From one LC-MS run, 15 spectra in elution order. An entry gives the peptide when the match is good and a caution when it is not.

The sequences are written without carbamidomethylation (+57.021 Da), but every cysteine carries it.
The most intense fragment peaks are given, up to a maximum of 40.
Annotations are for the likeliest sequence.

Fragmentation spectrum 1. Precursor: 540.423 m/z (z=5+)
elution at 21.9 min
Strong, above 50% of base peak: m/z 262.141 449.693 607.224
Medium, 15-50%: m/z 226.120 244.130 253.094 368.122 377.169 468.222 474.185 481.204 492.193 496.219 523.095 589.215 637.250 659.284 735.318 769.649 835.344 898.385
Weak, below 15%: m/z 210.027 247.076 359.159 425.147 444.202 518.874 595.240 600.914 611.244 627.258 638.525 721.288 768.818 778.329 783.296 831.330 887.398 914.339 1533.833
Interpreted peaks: -
Best match: no reliable match

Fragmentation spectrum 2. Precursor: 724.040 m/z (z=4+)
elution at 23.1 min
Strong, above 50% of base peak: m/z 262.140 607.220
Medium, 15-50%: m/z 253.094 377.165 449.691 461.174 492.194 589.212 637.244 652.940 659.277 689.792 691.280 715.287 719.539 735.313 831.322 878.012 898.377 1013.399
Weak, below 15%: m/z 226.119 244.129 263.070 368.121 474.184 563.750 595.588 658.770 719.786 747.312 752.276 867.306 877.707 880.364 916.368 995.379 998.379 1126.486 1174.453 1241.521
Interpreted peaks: -
Best match: no reliable match

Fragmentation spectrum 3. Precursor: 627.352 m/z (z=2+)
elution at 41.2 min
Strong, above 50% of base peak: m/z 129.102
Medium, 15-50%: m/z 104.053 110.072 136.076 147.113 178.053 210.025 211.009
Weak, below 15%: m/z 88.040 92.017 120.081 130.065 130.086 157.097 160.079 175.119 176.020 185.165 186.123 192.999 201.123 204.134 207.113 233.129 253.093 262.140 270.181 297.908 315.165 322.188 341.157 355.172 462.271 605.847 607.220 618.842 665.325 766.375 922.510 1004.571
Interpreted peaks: -
Best match: no reliable match

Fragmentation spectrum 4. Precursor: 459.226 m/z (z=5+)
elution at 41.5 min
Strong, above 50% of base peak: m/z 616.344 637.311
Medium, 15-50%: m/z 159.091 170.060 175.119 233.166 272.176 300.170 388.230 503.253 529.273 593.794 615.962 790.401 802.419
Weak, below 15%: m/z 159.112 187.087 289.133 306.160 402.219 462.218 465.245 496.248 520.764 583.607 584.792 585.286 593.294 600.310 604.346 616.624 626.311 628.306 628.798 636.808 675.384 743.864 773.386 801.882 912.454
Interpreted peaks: y5+ 604.346, y6+ +A 675.384, y7+ +D 790.401, y13++ 743.864, y13+++ 496.248, y15+++ +FD 583.607, y16+++ +P 615.962, y7-NH3+ 773.386, a2+ 306.160, imm. W 159.091
Best match: WFLPFDHSQESKDATERAK
Estimated confidence: 0.90
Other contenders: none
Formula: C103H150N28O32

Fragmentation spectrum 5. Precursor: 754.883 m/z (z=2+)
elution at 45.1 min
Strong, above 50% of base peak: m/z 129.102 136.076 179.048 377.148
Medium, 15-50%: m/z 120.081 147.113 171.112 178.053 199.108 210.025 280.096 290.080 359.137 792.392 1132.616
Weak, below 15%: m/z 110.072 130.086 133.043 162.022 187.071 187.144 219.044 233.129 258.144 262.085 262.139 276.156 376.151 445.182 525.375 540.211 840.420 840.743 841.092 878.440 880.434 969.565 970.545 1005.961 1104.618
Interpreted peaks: y1+ +C 179.048, y2+ +T 280.096, y3+ +P 377.148, y4+ +Y 540.211, b5+ 525.375, b10+ 1132.616, y2-H2O+ 262.085, y3-H2O+ 359.137, a10+ 1104.618, internal VA 171.112, internal PT 199.108, internal ACNV 445.182, imm. C(cam) 133.043, imm. Y 136.076
Best match: KVLLACNVAYPTC
Estimated confidence: 0.90
Other contenders: none
Formula: C66H109N17O19S2

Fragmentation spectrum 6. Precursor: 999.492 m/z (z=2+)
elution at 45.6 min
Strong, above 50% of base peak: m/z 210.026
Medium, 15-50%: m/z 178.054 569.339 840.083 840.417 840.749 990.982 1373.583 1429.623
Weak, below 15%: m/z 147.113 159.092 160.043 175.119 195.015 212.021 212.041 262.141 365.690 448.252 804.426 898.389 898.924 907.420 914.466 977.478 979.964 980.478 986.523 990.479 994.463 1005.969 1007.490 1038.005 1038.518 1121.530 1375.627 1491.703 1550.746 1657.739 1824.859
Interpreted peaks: y1+ +R 175.119, y4+ +ATT 448.252, y8+ 907.420, y9+ +S 994.463, y13+ 1429.623, y15+ +LD 1657.739, b5+ 569.339, b14+ 1550.746, y16-NH3++ 898.924, b9-H2O+ 986.523, parent-H2O++ 990.479, parent-NH3++ 990.982, imm. W 159.092
Best match: ALRLDTGNYSWGSEATTR
Estimated confidence: 0.90
Other contenders: none
Formula: C85H132N26O30 | Protein's organism: Arabidopsis thaliana

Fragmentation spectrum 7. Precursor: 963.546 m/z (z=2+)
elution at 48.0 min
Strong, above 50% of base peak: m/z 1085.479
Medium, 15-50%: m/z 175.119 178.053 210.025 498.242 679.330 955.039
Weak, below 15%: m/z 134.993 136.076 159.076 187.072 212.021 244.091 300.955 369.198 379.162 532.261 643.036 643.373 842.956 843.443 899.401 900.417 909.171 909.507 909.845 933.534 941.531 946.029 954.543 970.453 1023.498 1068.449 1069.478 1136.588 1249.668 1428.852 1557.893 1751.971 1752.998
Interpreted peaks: y1+ +R 175.119, y3+ +GH 369.198, y4+ +E 498.242, y15++ 842.956, b13+ 1428.852, b14+ +E 1557.893, b16+ +GH 1751.971, y9-NH3+ 1023.498, y11-NH3+ 1249.668, b6-NH3+ 643.373, parent-H2O++ 954.543, parent-NH3++ 955.039
Best match: KLGFTIILLTGRDEGHR
Estimated confidence: 0.90
Other contenders: none
Formula: C86H144N26O24

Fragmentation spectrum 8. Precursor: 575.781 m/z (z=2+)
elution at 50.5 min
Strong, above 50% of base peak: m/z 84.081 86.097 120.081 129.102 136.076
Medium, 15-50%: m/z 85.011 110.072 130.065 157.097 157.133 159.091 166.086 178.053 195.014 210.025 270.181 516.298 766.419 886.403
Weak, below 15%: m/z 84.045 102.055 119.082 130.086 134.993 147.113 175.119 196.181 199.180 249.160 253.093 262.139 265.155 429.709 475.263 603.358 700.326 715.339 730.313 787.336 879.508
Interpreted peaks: -
Best match: no peptide assigned

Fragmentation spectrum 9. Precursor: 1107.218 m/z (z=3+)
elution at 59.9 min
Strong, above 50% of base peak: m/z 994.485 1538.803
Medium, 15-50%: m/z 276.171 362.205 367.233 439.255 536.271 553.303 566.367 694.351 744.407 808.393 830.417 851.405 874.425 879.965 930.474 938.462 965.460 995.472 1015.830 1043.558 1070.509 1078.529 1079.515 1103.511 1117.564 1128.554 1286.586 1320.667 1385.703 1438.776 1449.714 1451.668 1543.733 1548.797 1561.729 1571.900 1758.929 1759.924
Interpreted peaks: y6+ 694.351, y7+ +N 808.393, y8+ +W 994.485, y11+ +NVL 1320.667, y12+ +E 1449.714, y13+ +V 1548.797, y15+ +PL 1758.929, y15++ 879.965, b2+ +FK 276.171, b11+ 1117.564, b15+ 1561.729, y8-CH4SO+ 930.474, y9-CH4SO+ 1043.558, b15-H2O+ 1543.733, internal EPLV 439.255, y15+ 13C 1759.924
Best match: FKPLAGTDEASLDSEPLVENVLWNGNM[Oxidation]TKK
Estimated confidence: 0.90
Other contenders: none
Formula: C146H231N37O49S | Protein's organism: Arabidopsis thaliana

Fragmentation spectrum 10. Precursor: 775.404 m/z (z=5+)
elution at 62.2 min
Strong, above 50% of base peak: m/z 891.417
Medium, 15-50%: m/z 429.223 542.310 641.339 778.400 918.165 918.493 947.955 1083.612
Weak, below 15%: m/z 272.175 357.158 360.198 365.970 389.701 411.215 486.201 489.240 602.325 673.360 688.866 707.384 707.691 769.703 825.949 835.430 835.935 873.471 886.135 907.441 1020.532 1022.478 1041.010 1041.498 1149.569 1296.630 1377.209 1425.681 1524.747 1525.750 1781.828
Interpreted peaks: y4+ 360.198, y5+ +E 489.240, y6+ +I 602.325, y7+ +A 673.360, y9+ +SI 873.471, y11+ +PI 1083.612, y11++ 542.310, y26+++ 918.165, b7+ 778.400, b8+ +E 907.441, b9+ +D 1022.478, y26+++ 13C 918.493
Best match: VVTIDSYEDVPTYSEESLKKAVAHQPISIAIEAGGR
Estimated confidence: 0.90
Other contenders: none
Formula: C171H274N44O58
Looks chimeric with: NKWIPCVEFELEHGFVYR, charge 3, m/z 775.05; its peaks: b3+ 429.223, y5+ 641.339, y9+ 1149.569, y10+ 1296.630, y11+ 1425.681, y12+ 1524.747, y14+ 1781.828

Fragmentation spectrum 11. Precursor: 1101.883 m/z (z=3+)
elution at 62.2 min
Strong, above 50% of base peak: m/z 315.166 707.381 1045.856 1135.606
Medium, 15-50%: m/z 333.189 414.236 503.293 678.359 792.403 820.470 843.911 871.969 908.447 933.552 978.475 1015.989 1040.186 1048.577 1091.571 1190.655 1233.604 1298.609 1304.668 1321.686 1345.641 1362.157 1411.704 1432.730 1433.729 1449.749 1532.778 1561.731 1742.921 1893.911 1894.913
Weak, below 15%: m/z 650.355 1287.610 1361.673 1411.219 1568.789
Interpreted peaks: y6+ 678.359, y7+ +N 792.403, y8+ +W 978.475, y9+ +L 1091.571, y10+ +V 1190.655, y11+ +N 1304.668, y12+ +E 1433.729, y13+ +V 1532.778, y15+ +PL 1742.921, y15++ 871.969, b13+ 1345.641, b15+ +SE 1561.731
Best match: FKPLAGTDEASLDSEPLVENVLWNGNMTKK
Estimated confidence: 0.90
Other contenders: none
Formula: C146H231N37O48S | Protein's organism: Arabidopsis thaliana

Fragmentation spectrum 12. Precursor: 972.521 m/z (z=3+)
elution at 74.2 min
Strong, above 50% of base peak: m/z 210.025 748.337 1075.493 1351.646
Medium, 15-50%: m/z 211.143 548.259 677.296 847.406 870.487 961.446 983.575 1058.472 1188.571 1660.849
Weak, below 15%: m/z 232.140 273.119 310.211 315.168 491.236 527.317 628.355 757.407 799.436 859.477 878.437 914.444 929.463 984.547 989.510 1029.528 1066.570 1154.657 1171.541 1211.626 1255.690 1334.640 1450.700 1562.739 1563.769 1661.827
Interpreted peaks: y2+ +GR 232.140, y4+ +CV 491.236, y5+ +G 548.259, y6+ +E 677.296, y7+ +A 748.337, y8+ +V 847.406, y9+ +N 961.446, y10+ +N 1075.493, y11+ +L 1188.571, y12+ +Y 1351.646, y13+ +V 1450.700, y14+ +L 1563.769, y15+ +P 1660.849, b5+ 527.317, b6+ +T 628.355, b7+ +E 757.407, b8+ +L 870.487, b9+ +I 983.575, b11+ +GN 1154.657, b12+ +T 1255.690, y10-NH3+ 1058.472, y11-NH3+ 1171.541, y17-H2O++ 929.463, internal PL 211.143, internal GNT 273.119, internal PLV 310.211, internal AKD 315.168
Best match: IAKDVTELIGNTPLVYLNNVAEGCVGR
Estimated confidence: 0.90
Other contenders: none
Formula: C127H211N35O41S

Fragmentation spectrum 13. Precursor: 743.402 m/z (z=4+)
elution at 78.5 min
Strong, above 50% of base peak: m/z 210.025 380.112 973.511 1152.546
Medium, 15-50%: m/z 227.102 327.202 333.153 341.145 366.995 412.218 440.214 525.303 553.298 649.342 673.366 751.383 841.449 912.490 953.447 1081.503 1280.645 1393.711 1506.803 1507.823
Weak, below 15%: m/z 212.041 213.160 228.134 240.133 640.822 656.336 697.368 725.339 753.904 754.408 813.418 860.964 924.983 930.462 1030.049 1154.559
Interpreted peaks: y5+ 751.383, y7+ +SD 953.447, y8+ +Q 1081.503, y9+ +A 1152.546, y10+ +K 1280.645, y10++ 640.822, y11+ +L 1393.711, y11++ 697.368, y12+ +L 1506.803, y12++ 753.904, y15++ +ENV 924.983, y16++ +P 973.511, y16+++ 649.342, y17++ +L 1030.049, b2+ +VI 213.160, b3+ +N 327.202, b7+ 673.366, b9+ +PA 841.449, b10+ +A 912.490, b7-NH3+ 656.336, internal PE 227.102, internal IN 228.134, internal PAA 240.133, internal NFA 333.153, internal PEN 341.145, internal PENV 440.214, internal PENVL 553.298, y12++ 13C 754.408
Best match: VINFAAGPAALPENVLLKAQSDLYNWR
Estimated confidence: 0.99
Other contenders: none
Formula: C137H212N36O38

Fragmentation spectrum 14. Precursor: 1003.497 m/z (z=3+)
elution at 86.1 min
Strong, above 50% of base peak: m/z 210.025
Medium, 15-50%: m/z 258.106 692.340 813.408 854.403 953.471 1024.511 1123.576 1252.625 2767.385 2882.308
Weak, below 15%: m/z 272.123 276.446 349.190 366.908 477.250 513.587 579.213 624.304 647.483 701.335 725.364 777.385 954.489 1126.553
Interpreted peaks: y3+ +MAK 349.190, y5+ +GA 477.250, y7+ +TF 725.364, y8+ +E 854.403, y9+ +V 953.471, y10+ +A 1024.511, y11+ +V 1123.576, y12+ +E 1252.625, b7+ 813.408, b10+ +IAE 1126.553, b13++ +AAD 692.340, internal EQ 258.106, internal AEA 272.123
Best match: IKEEQGQIAEAADLMQEVAVETFGAMAK picked at isotope +1
Estimated confidence: 0.90
Other contenders: none
Formula: C129H211N33O45S2

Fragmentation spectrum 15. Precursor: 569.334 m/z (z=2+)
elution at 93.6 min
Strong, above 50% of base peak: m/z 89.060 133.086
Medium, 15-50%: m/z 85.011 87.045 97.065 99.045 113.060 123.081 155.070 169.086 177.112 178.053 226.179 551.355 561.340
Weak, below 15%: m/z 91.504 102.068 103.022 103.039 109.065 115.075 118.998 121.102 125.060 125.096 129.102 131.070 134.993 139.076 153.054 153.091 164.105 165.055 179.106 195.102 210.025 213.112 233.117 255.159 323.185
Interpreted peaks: -
Best match: no reliable match

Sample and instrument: Sample origin: Arabidopsis thaliana. The sample: strain: Col-0; material: seedlings; time: 2 weeks old. Protein digestion was performed with trypsin. Precursors were fragmented using HCD; instrument: Q Exactive.